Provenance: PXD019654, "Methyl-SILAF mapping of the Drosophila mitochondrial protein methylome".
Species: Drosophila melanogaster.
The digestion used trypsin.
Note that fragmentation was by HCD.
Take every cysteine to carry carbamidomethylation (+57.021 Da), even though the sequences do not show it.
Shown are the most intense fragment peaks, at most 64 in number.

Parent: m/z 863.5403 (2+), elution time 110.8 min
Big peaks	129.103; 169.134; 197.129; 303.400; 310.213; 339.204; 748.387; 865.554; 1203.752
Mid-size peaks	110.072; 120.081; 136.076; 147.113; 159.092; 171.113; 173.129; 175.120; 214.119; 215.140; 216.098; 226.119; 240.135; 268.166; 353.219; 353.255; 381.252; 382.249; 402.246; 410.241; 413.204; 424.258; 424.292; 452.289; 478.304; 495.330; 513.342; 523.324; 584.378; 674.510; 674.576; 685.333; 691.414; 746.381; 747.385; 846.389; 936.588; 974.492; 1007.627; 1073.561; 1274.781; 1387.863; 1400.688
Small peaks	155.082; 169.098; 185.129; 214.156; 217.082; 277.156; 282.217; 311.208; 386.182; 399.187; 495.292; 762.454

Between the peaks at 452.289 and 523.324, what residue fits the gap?
The gap equals 71.035 and corresponds to alanine (A), which has a residue mass of 71.037.

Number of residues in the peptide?
It contains 19 residues.

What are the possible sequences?
AAPVIAPVAAPLAAPVVAK - 0.99

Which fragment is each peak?
y13 1203.752; y9 865.554; int(PVI) 310.213; b4 339.204; y1-H2O 129.103; y5 513.342; b5 452.289; int(APVI) 381.252; int(APV) 268.166; y14 1274.781; b3 240.135; b6 523.324; a6 495.330; y6 584.378; y10 936.588; y15 1387.863; y11 1007.627; y1 147.113; int(AAPL) 353.219; a5 424.292; int(PVIAP) 478.304; a4 311.208

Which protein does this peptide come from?
825-Oak (825-Oak, Q8IQU7), residues 65 to 83; number of other genes with the same peptide: 2.

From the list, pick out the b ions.
b3, b4, b5 and b6.